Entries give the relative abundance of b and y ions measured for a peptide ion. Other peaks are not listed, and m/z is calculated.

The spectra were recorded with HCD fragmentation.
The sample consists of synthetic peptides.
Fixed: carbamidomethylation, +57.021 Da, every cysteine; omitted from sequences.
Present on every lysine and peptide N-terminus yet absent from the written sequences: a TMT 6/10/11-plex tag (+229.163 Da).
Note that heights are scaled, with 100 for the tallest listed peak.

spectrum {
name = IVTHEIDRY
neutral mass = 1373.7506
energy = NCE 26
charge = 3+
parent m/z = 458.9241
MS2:
182.081/2 y1,
338.182/11 y2,
340.718/38 b4^2,
343.254/8 b1,
405.240/41 b5^2,
416.701/22 y6^2,
442.323/23 b2,
453.209/8 y3,
461.782/4 b6^2,
467.225/4 y7^2,
516.759/2 y8^2,
519.295/9 b7^2,
543.370/78 b3,
566.293/60 y4,
680.429/7 b4,
695.336/100 y5,
809.472/1 b5,
832.395/12 y6,
933.442/3 y7,
1032.511/1 y8
}

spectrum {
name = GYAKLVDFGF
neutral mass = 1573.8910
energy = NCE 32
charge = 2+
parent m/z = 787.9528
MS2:
223.108/1 y2,
287.192/3 b1,
450.255/3 b2,
496.321/9 b5^2,
521.292/3 b3,
545.855/19 b6^2,
603.368/100 b7^2,
676.903/16 b8^2,
705.413/14 b9^2,
878.550/1 b4,
991.634/2 b5,
1054.613/2 y7,
1090.703/1 b6,
1125.651/2 y8,
1205.729/1 b7
}

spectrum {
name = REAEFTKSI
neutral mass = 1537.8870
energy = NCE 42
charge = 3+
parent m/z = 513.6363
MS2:
132.102/27 y1,
193.639/22 b1^2,
219.134/34 y2,
258.161/29 b2^2,
293.679/11 b3^2,
358.200/100 b4^2,
386.271/22 b1,
431.735/24 b5^2,
482.258/25 b6^2,
515.314/7 b2,
576.392/67 y3,
586.351/9 b3,
660.887/13 b7^2,
677.440/57 y4,
715.394/37 b4,
824.508/21 y5,
862.462/13 b5,
953.551/7 y6,
963.510/21 b6,
1024.588/5 y7,
1153.630/3 y8
}

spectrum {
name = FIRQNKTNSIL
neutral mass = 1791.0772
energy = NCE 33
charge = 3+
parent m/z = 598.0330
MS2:
132.102/67 y1,
245.186/42 y2,
323.716/83 b3^2,
377.239/42 b1,
444.766/25 b5^2,
490.323/50 b2,
651.888/33 y9^2,
673.919/17 b7^2,
708.430/42 y10^2,
730.941/50 b8^2,
774.457/100 b9^2,
830.999/42 b10^2,
1018.609/17 y7
}